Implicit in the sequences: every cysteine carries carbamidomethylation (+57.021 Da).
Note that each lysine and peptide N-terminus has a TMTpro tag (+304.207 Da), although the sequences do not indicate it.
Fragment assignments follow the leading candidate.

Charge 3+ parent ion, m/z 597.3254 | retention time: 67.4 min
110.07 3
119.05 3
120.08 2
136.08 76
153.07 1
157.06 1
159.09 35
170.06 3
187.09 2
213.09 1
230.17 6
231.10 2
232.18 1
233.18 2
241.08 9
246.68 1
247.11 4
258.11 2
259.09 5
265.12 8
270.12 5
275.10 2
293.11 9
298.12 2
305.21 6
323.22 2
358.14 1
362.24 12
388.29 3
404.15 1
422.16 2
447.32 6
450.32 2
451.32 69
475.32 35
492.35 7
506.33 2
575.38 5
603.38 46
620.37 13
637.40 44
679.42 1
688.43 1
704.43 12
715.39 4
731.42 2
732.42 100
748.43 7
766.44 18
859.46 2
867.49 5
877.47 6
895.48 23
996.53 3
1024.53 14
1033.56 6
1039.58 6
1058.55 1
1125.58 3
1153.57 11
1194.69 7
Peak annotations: y1 +K (451.32) | y2 +W (637.40) | y3 +E (766.44) | y5 +YE (1058.55) | b1 +G (362.24) | b2 +L (475.32) | b3 +Q (603.38) | b4 +E (732.42) | b5 +Y (895.48) | b6 +E (1024.53) | b7 +E (1153.57) | y2-NH3 (620.37) | y3-H2O (748.43) | b4-NH3 (715.39) | b5-H2O (877.47) | a2 (447.32) | a3 (575.38) | a4 (704.43) | a5 (867.49) | a6 (996.53) | a7 (1125.58) | int. EE-CO (231.10) | int. EE-H2O (241.08) | int. QE (258.11) | int. EE (259.09) | int. EY-CO (265.12) | int. EY-H2O (275.10) | int. EY (293.11) | int. EYE-H2O (404.15) | int. EYE (422.16) | imm Y (136.08) | imm W (159.09) | whole tag (305.21)
Rank 1: GLQEYEEWK, probability 99%
Modifications: only the fixed ones
Formula: C70[13C]14H126N14[15N]4O24
Theoretical neutral mass: 1788.9543 Da
Mass error: +0.0 ppm
Bond coverage: 8 of 8
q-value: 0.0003
Precursor neutral mass: 1788.954 Da

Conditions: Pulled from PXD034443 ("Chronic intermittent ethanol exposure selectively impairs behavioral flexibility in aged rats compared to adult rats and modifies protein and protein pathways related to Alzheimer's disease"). Species sampled: Rattus norvegicus. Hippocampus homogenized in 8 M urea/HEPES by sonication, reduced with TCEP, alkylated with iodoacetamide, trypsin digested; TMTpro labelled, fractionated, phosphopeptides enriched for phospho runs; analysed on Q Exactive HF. Recorded for this sample: material: hippocampus; time: young adult (8 weeks old at start); tmt mix: ethanol gavage and water gavage rats; fraction: 20. Protein cleavage by trypsin. MS instrument: Q Exactive HF.